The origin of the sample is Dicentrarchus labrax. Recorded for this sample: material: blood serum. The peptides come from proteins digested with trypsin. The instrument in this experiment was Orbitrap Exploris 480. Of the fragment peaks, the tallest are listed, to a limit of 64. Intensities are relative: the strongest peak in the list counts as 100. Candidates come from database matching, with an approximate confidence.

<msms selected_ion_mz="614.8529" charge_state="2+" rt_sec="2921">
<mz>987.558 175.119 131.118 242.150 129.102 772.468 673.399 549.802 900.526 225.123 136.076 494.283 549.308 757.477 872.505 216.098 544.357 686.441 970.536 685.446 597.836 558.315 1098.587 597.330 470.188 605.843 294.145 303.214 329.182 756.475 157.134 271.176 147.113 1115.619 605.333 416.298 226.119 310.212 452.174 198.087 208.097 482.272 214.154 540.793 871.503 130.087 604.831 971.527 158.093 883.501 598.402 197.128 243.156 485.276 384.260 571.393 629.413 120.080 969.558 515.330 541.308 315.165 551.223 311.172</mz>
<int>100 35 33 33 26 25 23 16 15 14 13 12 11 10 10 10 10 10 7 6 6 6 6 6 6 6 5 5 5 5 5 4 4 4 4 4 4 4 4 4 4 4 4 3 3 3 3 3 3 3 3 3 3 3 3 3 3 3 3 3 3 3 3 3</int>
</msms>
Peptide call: LQSQVEQLKR 99%
Formula: C52H93N17O17
Calculated mass: 1227.6935 Da
Explained intensity: 62%
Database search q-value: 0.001
Source protein: B30.2/SPRY domain-containing protein (si:ch211-14a17.10, A0A8P4GA14)
Species: Dicentrarchus labrax
Ion assignments: {"y1": 175.119, "y2": 303.214, "y3": 416.298, "y4": 544.357, "y5": 673.399, "y6": 772.468, "y7": 900.526, "y8": 987.558, "y8++": 494.283, "y9": 1115.619, "y9++": 558.315, "b2": 242.150, "b3": 329.182, "y1-NH3": 158.093, "y7-NH3": 883.501, "y8-NH3": 970.536, "y8-H2O++": 485.276, "y9-NH3": 1098.587, "y9-H2O++": 549.308, "y9-NH3++": 549.802, "b2-NH3": 225.123, "b3-H2O": 311.172, "a2": 214.154, "precursor-H2O++": 605.843, "internal-QS-H2O": 198.087, "internal-QS": 216.098, "internal-SQV": 315.165}